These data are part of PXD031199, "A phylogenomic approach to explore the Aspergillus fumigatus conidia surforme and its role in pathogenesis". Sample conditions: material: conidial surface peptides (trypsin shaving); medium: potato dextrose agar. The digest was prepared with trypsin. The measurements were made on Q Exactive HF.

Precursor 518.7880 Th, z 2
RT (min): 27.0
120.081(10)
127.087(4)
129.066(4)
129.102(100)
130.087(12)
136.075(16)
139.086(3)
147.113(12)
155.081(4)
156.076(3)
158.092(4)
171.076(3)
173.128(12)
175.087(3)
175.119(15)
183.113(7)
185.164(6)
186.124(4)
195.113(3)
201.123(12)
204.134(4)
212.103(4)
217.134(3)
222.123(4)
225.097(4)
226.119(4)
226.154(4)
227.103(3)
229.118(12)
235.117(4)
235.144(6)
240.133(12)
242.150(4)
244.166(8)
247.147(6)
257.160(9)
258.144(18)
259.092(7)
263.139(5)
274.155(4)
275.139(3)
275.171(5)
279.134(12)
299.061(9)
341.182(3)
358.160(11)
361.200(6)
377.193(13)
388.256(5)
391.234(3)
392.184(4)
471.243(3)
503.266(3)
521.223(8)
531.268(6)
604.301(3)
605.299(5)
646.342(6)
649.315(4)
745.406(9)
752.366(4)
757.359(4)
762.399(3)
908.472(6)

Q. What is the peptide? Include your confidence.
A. KYVEEIQK 99%

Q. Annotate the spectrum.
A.
147.113 → y1
275.171 → y2
388.256 → y3
646.342 → y5
745.406 → y6
908.472 → y7
391.234 → b3
649.315 → b5
762.399 → b6
129.102 → y1-H2O
130.087 → y1-NH3
257.160 → y2-H2O
258.144 → y2-NH3
274.155 → b2-H2O
275.139 → b2-NH3
358.160 → int(VEE)
392.184 → int(YVE)
471.243 → int(VEEI)
521.223 → int(YVEE)
136.075 → imm Y

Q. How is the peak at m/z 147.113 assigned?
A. m/z 147.113 = y1; the last residue (K), charge 1+.

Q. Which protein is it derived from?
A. Large ribosomal subunit protein eL15 (rpl15, O13418, Aspergillus niger), residues 5 to 12 (other genes whose proteins hold it: 5).